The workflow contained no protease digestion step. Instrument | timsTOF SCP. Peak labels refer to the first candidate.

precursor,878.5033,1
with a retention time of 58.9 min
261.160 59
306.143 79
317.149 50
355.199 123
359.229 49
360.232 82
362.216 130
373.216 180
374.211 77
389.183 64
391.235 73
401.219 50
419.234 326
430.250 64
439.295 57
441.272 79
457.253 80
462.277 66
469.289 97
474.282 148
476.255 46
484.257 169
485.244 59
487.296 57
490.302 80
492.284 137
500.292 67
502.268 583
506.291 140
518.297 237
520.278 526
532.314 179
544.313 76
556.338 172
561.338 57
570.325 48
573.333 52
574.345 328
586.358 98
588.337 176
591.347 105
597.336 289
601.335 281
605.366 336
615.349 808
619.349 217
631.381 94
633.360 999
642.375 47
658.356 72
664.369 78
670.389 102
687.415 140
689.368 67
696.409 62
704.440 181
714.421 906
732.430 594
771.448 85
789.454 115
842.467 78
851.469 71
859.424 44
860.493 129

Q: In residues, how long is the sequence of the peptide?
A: Residue count: 9.

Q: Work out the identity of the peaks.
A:
359.229	y4+
506.291	y5+
664.369	y7+
520.278	b5+
633.360	b6+
732.430	b7+
789.454	b8+
355.199	b4-H2O+
502.268	b5-H2O+
615.349	b6-H2O+
714.421	b7-H2O+
771.448	b8-H2O+
492.284	a5+
605.366	a6+
704.440	a7+
860.493	p-H2O+
261.160	internal FL
306.143	internal GTF
360.232	internal FLV
419.234	internal LGTF

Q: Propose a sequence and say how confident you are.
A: TLGTFLVGA
Confidence in the match: secure
Not ruled out: none in contention